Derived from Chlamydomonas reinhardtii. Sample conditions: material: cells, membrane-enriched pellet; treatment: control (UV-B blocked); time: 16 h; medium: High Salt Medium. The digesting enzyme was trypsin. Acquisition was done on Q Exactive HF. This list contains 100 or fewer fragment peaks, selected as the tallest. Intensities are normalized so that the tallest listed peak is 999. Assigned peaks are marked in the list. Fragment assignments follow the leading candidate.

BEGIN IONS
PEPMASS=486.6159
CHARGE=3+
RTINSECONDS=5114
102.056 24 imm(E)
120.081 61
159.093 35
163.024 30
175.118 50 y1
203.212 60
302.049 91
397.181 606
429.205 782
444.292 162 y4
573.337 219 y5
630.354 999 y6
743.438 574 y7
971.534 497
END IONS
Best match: SSLINSLLGEAVVR
Est. probability: 90%
Could also be: none close
PTMs: none; Formula: C63H112N18O21; Precursor error: +0.6 ppm; Backbone bonds with an ion: 5 of 13; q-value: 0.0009